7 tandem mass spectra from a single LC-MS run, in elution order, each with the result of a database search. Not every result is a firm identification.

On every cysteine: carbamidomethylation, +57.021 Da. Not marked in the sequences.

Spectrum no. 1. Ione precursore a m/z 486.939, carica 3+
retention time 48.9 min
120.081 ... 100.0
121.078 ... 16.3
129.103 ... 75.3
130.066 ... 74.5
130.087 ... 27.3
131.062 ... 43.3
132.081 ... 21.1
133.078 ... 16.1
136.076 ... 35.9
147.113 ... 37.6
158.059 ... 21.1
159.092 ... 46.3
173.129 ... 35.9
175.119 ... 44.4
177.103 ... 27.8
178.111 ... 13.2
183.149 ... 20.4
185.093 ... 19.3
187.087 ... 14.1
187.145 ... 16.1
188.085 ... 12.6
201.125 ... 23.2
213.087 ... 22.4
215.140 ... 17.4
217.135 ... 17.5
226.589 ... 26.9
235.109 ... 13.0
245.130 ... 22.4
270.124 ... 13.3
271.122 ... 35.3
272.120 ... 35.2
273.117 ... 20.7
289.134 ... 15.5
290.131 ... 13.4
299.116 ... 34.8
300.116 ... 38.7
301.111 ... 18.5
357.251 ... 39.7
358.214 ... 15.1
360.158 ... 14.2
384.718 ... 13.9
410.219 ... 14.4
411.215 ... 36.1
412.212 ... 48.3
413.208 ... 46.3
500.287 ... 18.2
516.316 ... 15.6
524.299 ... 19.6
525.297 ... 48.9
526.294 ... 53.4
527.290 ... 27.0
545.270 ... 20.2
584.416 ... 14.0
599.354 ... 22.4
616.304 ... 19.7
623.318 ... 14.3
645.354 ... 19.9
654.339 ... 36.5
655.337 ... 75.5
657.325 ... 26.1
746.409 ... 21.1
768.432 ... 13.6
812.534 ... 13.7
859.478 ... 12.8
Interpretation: PDFTWEVVKPLK [favoured]
Precursor neutral mass: 1457.795 Da
Ions assigned: [(120.081, "immonium F"), (129.103, "y1-18"), (130.087, "y1-17"), (147.113, "y1"), (159.092, "immonium W"), (185.093, "a2"), (213.087, "b2"), (357.251, "y3"), (360.158, "b3"), (584.416, "y5"), (812.534, "y7")]

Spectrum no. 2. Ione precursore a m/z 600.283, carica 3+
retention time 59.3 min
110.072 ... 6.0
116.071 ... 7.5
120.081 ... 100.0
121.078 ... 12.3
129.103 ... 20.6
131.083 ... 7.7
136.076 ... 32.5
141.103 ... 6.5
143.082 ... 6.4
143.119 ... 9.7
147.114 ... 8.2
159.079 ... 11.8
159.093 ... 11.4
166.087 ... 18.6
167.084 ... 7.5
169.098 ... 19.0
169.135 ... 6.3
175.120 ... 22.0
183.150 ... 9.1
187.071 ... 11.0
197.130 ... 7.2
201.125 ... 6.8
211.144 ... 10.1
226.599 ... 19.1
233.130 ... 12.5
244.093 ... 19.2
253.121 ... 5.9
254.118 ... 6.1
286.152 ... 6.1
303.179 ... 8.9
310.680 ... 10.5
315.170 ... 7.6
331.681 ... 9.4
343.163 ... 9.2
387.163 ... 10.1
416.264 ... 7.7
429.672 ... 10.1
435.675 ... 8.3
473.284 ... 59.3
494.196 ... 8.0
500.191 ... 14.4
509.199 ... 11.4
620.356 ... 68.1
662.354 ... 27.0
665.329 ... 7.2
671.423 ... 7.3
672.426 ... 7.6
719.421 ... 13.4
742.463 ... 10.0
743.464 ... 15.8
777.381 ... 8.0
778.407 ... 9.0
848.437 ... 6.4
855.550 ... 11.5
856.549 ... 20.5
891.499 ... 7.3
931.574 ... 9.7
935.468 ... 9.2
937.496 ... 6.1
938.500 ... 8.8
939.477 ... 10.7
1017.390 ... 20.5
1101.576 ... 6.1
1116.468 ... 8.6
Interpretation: YGWDTAGLSADPEAFAK [uncertain]
Precursor neutral mass: 1797.827 Da
Ions assigned: [(120.081, "immonium F"), (129.103, "y1-18"), (136.076, "immonium Y"), (147.114, "y1"), (159.093, "immonium W"), (201.125, "y2-17"), (331.681, "y6^2"), (662.354, "y6"), (777.381, "y7")]

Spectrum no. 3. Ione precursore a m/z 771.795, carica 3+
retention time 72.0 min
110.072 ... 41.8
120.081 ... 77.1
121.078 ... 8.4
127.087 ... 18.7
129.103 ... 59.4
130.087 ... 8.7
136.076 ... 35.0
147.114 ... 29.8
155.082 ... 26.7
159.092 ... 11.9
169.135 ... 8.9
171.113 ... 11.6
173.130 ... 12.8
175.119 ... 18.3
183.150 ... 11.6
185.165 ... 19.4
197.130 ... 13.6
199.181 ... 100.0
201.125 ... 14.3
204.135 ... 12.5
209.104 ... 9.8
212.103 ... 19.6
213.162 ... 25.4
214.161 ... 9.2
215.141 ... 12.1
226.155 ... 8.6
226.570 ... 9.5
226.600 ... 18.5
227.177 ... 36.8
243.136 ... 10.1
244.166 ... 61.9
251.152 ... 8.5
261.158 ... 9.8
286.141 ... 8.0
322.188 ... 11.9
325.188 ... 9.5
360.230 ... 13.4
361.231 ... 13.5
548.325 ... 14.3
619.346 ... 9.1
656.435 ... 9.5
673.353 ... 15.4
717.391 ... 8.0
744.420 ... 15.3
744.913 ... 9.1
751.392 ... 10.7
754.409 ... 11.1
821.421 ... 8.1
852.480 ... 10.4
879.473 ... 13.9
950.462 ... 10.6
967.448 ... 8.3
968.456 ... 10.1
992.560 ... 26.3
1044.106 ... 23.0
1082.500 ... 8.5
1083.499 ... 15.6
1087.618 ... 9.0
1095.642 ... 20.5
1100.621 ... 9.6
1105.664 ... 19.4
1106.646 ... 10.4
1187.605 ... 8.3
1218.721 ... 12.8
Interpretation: LLSGVTIAHGGVLPN(deam)INSVLLPK [uncertain] / LLSGVTIAHGGVLPNIN(deam)SVLLPK [uncertain]
Precursor neutral mass: 2312.363 Da
Ions assigned (top candidate): [(110.072, "immonium H"), (129.103, "y1-18"), (130.087, "y1-17"), (147.114, "y1"), (199.181, "a2"), (226.155, "y2-18"), (227.177, "b2"), (244.166, "y2"), (322.188, "IAH internal"), (548.325, "y10^2"), (656.435, "y6"), (1044.106, "y21^2"), (1087.618, "b12-18"), (1095.642, "y10"), (1218.721, "b13")]

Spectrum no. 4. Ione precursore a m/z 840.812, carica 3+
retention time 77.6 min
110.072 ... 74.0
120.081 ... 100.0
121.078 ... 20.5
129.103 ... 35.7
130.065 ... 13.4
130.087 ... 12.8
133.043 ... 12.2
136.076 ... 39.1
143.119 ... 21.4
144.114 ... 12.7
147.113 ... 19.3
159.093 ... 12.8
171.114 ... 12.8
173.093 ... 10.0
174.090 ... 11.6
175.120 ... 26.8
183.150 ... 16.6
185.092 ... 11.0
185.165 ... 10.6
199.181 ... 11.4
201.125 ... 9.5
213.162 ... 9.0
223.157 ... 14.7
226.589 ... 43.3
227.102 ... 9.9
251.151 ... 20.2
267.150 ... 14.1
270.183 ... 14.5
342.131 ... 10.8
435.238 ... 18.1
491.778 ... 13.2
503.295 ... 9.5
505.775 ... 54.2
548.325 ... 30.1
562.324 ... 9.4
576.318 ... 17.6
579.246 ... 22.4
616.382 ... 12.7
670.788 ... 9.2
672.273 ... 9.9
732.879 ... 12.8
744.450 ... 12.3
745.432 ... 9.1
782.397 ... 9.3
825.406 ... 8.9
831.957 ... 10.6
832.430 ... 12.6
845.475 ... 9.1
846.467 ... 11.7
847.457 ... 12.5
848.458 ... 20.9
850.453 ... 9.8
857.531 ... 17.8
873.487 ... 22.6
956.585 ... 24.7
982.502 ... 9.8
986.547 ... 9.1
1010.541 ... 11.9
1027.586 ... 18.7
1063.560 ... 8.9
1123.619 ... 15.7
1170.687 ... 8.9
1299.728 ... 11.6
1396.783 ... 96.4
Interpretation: SPLHIPEVHIPEDVVLQLASGLR isolated at M+1 [secure]
Mods: none | Formula: C114H187N31O33 | Explained intensity: 53% | Precursor neutral mass: 2519.414 Da (M+1 peak)
Ions assigned: [(110.072, "immonium H"), (143.119, "GL-28 internal"), (171.114, "GL internal"), (175.120, "y1"), (185.092, "b2"), (185.165, "VL-28 internal"), (213.162, "VL internal"), (223.157, "LH-28 internal"), (227.102, "PE internal"), (251.151, "LH internal"), (270.183, "a3"), (342.131, "PED internal"), (435.238, "b4"), (503.295, "y5"), (505.775, "b9^2"), (548.325, "b5"), (562.324, "b10^2"), (576.318, "PEVHI internal"), (616.382, "y6"), (732.879, "b13^2"), (744.450, "y7"), (782.397, "b14^2"), (831.957, "b15^2"), (857.531, "y8"), (873.487, "b8"), (956.585, "y9"), (986.547, "y18^2"), (1010.541, "b9"), (1123.619, "b10"), (1170.687, "y11"), (1299.728, "y12"), (1396.783, "y13")]

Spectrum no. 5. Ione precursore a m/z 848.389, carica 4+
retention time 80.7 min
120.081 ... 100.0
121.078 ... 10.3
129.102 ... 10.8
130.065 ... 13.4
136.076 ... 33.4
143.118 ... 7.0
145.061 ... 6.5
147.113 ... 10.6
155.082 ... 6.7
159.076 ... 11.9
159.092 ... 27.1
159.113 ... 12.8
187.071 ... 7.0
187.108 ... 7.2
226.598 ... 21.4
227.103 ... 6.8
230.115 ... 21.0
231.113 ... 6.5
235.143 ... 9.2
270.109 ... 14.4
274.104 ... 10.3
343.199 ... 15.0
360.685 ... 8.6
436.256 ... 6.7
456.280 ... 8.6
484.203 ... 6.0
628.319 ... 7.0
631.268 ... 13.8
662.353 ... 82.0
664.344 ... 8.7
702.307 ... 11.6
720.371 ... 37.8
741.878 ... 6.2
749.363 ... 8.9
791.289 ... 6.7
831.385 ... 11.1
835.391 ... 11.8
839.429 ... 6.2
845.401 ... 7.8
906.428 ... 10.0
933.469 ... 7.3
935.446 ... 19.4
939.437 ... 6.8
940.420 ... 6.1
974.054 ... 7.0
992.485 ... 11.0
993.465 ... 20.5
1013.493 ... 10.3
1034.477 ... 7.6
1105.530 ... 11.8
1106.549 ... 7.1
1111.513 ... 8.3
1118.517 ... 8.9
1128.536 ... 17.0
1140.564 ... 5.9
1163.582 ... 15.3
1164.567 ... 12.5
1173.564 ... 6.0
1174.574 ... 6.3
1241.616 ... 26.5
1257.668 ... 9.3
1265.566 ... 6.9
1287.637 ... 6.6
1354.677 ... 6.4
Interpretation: SGEPPSYLTGEFPGDYGWDTAGLSADPETFAR [probable]
Mods: none | Formula: C152H212N36O53 | Explained intensity: 42% | Precursor neutral mass: 3389.527 Da | Termini: one end was not made by the enzyme
Ions assigned: [(120.081, "immonium F"), (136.076, "immonium Y"), (145.061, "b2"), (159.092, "immonium W"), (230.115, "TAG internal"), (270.109, "PGD internal"), (274.104, "b3"), (343.199, "TAGL internal"), (360.685, "y6^2"), (720.371, "y6"), (831.385, "b8"), (835.391, "y7"), (906.428, "y8"), (993.465, "y9"), (1106.549, "y10"), (1118.517, "b11"), (1163.582, "y11"), (1265.566, "b12")]

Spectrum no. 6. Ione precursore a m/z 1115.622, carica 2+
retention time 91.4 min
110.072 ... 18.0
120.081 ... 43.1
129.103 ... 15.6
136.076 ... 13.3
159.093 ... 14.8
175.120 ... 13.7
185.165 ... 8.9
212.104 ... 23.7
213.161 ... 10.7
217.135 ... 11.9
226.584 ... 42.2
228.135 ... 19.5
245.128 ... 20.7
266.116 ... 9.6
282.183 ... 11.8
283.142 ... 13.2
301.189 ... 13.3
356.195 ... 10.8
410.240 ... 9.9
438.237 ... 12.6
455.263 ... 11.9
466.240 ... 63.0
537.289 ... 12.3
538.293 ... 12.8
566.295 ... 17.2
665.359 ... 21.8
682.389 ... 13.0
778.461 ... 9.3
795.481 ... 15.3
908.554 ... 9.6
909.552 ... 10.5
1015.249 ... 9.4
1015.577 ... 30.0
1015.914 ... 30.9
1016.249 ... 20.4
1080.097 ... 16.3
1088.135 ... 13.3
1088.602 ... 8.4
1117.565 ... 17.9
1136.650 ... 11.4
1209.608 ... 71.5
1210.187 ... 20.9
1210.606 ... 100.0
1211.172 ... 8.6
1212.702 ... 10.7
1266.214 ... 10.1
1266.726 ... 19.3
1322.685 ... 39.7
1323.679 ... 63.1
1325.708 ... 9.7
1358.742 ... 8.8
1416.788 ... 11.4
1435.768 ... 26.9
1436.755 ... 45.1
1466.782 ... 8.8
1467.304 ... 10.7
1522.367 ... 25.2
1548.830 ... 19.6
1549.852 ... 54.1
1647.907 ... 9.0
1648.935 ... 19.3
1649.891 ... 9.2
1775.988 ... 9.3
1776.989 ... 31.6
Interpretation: GALNVGAVLILPEGFELAPPD(-h2o)R [uncertain]
Precursor neutral mass: 2229.229 Da
Ions assigned: [(120.081, "immonium F"), (175.120, "y1"), (228.135, "VGA internal"), (282.183, "LAP internal"), (356.195, "b4"), (438.237, "b5-17"), (455.263, "b5"), (466.240, "y4"), (566.295, "b7-17"), (665.359, "b8-17"), (682.389, "b8"), (778.461, "b9-17"), (795.481, "b9"), (908.554, "b10"), (909.552, "b10 M+1"), (1209.608, "y11"), (1210.606, "y11 M+1"), (1322.685, "y12"), (1323.679, "y12 M+1"), (1435.768, "y13"), (1548.830, "y14"), (1647.907, "y15"), (1775.988, "y17")]

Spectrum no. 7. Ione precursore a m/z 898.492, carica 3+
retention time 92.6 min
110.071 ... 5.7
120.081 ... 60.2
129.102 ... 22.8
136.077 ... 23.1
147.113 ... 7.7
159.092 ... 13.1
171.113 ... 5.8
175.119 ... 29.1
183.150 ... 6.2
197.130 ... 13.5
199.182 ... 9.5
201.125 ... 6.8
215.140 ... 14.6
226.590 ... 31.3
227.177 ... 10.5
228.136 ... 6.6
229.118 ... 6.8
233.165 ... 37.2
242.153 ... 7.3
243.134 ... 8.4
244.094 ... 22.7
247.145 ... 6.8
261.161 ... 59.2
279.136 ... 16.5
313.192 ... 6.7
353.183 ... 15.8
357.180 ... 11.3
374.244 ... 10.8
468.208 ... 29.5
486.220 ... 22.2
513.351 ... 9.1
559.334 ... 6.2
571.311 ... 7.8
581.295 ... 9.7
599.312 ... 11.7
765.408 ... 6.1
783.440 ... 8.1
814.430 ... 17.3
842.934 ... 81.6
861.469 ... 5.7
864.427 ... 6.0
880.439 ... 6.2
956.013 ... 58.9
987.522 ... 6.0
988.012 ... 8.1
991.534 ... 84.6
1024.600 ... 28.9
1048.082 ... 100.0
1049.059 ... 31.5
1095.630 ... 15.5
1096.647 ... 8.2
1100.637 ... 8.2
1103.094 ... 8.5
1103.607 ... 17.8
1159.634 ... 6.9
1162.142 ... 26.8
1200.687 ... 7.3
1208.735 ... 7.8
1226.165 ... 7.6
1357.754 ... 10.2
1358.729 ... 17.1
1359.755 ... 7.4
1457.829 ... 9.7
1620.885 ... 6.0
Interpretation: no confident match
Precursor neutral mass: 2692.454 Da

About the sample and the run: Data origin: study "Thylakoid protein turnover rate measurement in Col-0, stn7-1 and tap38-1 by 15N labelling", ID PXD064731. The sample was taken from Arabidopsis thaliana. Conditions of this sample: strain: Col-0; genotype: wild type; treatment: 15N metabolic labelling. Digest: trypsin. Instrument used: Orbitrap Exploris 240. Fragmentation used: HCD.